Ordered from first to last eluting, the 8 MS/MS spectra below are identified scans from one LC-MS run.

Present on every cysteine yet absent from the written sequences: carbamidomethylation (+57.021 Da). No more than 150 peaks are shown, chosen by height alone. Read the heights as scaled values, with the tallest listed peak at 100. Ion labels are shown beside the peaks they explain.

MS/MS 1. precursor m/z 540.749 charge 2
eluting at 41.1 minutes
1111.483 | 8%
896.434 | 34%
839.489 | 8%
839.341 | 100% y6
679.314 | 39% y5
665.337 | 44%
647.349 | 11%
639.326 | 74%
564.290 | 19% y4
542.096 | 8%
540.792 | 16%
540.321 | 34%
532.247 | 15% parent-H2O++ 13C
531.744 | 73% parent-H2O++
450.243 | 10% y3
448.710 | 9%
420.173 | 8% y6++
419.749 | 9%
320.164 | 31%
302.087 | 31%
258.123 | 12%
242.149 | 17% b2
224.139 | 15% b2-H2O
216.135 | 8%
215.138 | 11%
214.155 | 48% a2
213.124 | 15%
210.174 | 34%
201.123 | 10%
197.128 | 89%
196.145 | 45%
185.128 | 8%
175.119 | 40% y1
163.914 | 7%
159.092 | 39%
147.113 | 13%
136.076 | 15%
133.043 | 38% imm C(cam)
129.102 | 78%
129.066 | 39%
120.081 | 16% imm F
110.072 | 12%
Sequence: QICDNFQR
Confidence in the match: very strong
Modifications: only the fixed ones | Formula: C44H69N15O15S | Protein's organism: Liquorilactobacillus hordei

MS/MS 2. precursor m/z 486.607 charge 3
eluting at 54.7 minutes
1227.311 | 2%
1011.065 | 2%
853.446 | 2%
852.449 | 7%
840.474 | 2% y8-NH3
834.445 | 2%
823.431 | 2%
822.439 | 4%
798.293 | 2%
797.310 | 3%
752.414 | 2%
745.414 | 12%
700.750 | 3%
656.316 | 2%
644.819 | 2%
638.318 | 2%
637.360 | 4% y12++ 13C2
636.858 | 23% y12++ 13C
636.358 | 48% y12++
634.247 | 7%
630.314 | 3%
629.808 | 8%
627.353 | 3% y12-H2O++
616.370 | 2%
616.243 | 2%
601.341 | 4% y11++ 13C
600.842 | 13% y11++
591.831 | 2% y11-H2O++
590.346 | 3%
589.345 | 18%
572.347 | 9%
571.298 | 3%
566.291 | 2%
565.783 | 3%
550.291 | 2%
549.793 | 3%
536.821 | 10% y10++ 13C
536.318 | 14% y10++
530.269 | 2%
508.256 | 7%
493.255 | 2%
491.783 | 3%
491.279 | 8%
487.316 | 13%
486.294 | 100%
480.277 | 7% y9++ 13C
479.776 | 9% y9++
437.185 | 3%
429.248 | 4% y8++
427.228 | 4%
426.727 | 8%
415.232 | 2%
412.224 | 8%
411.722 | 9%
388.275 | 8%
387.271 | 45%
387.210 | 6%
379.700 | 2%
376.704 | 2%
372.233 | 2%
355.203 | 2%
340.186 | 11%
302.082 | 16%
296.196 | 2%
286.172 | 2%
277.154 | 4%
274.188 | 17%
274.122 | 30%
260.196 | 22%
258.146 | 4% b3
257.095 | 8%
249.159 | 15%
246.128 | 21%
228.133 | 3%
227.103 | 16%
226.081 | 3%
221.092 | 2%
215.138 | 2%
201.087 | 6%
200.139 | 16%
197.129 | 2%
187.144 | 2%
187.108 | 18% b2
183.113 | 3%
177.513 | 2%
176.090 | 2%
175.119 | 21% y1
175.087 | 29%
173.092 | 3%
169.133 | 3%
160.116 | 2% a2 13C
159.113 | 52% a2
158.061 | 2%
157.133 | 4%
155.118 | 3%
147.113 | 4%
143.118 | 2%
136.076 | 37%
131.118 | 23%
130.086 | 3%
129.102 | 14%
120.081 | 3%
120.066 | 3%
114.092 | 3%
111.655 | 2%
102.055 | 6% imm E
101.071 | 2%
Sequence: SVAELTSGATPLRR
Confidence in the match: strong
Modifications: none | Formula: C61H108N20O21 | Protein's organism: Liquorilactobacillus hordei

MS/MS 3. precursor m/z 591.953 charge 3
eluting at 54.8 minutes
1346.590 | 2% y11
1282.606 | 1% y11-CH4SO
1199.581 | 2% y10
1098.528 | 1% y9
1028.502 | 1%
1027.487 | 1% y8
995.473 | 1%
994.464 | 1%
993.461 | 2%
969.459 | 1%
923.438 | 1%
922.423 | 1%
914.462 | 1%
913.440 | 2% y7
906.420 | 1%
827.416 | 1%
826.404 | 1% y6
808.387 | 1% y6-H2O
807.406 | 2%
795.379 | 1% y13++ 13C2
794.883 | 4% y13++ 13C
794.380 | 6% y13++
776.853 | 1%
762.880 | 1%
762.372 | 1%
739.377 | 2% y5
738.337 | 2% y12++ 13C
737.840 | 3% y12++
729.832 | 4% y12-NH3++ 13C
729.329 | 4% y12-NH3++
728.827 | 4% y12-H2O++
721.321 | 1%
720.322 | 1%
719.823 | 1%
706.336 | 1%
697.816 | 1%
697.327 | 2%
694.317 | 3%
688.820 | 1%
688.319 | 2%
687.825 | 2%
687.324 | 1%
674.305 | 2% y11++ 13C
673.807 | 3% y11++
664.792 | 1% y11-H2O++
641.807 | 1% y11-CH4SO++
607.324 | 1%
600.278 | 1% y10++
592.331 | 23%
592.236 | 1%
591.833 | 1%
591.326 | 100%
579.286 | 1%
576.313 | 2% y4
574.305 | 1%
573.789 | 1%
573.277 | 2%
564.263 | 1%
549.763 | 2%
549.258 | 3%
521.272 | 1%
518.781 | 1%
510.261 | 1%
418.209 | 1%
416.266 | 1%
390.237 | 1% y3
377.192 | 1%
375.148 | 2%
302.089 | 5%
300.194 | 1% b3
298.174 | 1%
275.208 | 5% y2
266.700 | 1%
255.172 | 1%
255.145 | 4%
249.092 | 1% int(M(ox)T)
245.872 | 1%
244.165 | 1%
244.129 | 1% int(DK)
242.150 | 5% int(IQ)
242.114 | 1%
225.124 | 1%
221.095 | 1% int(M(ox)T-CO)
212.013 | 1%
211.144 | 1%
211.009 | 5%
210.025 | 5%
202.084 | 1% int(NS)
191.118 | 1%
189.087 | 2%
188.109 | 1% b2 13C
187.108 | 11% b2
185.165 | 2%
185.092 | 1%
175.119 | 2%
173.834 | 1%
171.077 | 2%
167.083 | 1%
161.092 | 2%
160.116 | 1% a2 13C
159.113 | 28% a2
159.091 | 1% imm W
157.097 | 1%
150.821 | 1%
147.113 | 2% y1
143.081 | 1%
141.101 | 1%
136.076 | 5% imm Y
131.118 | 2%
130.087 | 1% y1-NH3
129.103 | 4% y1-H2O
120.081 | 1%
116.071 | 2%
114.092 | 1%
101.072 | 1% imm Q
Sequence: SVIQM(ox)TANSSYWDKK
Confidence in the match: very strong
Modifications: oxidation on M5 | Formula: C77H120N20O26S | Protein's organism: Liquorilactobacillus hordei

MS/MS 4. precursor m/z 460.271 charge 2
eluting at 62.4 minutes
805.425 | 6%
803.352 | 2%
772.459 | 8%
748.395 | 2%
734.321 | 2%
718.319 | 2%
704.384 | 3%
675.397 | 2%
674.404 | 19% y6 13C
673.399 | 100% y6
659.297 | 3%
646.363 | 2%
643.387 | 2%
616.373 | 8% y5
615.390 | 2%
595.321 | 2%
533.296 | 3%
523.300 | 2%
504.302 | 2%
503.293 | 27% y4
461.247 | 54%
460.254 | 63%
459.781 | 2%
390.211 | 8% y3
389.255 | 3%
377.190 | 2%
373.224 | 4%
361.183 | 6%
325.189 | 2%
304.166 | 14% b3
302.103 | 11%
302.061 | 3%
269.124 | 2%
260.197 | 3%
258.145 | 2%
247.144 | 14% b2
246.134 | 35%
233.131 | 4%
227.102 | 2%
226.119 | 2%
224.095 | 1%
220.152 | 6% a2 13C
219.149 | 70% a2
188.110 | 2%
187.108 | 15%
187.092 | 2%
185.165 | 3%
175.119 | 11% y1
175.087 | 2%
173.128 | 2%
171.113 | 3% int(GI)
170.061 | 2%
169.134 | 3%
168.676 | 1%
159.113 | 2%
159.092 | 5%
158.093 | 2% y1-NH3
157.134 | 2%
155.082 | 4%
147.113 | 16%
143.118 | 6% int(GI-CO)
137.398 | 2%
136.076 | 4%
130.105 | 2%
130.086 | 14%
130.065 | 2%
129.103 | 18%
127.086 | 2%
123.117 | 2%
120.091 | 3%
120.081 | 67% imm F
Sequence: FVGIITNR
Confidence in the match: very strong
Modifications: none | Formula: C42H70N12O11

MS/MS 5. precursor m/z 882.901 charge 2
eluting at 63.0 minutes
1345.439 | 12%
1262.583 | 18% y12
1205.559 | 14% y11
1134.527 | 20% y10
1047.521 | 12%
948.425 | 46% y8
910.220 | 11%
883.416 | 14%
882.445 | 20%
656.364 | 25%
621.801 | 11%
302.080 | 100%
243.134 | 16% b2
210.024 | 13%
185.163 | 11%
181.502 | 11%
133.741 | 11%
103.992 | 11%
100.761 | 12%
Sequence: LEEMGASVTEEDEGIR
Confidence in the match: strong
Modifications: none | Formula: C71H117N19O31S | Protein's organism: Liquorilactobacillus hordei

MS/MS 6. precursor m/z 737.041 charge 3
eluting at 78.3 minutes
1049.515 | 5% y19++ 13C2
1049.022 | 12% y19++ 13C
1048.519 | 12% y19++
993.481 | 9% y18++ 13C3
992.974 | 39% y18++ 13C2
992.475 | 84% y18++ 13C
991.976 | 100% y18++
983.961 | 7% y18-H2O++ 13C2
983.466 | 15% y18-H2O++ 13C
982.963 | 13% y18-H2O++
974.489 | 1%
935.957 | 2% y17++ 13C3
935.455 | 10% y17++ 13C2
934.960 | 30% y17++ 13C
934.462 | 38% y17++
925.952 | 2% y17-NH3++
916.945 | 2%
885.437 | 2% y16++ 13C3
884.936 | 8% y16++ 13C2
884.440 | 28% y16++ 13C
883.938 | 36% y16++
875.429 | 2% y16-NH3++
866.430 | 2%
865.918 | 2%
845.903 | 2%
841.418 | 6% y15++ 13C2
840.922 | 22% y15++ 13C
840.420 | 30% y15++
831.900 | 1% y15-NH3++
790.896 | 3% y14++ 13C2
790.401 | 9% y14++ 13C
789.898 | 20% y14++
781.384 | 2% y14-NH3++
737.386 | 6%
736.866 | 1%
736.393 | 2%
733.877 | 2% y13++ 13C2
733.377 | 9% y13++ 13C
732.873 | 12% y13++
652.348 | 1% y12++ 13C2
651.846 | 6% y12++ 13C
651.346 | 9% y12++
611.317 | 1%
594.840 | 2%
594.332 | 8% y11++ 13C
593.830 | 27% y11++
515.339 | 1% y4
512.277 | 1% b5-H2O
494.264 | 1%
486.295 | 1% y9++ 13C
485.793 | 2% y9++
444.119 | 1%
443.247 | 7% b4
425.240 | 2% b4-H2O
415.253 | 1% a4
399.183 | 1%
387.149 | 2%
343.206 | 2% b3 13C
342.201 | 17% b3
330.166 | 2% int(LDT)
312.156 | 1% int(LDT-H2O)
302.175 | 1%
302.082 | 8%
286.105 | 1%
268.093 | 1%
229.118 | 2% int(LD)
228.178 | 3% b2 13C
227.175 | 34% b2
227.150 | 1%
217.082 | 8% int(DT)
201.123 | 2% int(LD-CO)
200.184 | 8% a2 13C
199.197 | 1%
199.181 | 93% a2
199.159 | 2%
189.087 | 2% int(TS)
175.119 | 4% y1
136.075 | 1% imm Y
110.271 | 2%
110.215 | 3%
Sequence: LLDTSTNYDSEGIVGEAIRR
Confidence in the match: very strong
Modifications: none | Formula: C93H153N27O35

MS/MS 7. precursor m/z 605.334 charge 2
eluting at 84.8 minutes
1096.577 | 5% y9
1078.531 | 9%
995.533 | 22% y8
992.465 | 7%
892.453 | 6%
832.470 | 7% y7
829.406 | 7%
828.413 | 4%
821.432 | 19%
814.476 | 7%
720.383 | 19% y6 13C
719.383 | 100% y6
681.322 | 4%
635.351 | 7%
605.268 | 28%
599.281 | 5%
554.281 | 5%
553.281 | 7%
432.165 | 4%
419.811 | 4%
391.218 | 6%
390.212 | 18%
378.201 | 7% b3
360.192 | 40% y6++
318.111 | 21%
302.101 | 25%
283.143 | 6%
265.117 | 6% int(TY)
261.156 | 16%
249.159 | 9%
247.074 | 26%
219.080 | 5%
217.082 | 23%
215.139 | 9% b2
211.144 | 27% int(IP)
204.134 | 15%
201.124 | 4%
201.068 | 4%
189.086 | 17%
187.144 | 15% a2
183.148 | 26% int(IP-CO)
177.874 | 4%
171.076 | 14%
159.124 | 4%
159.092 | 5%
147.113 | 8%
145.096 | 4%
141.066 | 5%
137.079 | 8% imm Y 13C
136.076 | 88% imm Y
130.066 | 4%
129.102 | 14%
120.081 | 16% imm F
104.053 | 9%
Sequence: ITYIPNFVSR
Confidence in the match: strong
Modifications: none | Formula: C57H88N14O15 | Protein's organism: Liquorilactobacillus hordei
Further peaks fit a co-eluting peptide: MDAAWNFINK (2+), giving y1 at 147.113, b2 at 247.074, y2 at 261.156, b3 at 318.111, y5 at 635.351, y6 at 821.432, y9 at 1078.531

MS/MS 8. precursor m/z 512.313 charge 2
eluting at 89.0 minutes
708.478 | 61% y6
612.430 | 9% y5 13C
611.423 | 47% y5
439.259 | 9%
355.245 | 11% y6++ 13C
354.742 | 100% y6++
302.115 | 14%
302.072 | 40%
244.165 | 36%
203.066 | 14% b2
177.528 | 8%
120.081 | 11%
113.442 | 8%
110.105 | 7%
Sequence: SDLPPILLR
Confidence in the match: strong
Modifications: none | Formula: C47H82N12O13 | Protein's organism: Liquorilactobacillus hordei

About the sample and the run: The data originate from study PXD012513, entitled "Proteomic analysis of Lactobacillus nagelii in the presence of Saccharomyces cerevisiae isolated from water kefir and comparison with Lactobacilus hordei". Cultures TCA-precipitated, acetone washed, urea lysis with glass-bead disruption, DTT reduction, chloroacetamide alkylation, trypsin digestion, C18 desalting; nanoLC C18 120 min gradient on Q Exactive HF, data-dependent HCD, label-free. Experimental condition: organism: Liquorilactobacillus hordei; strain: TMW 1.1822; material: whole culture cells; treatment: none (single culture); time: 10 hour; medium: water kefir medium. Digestion: trypsin. Data were collected with HCD fragmentation on Q Exactive HF.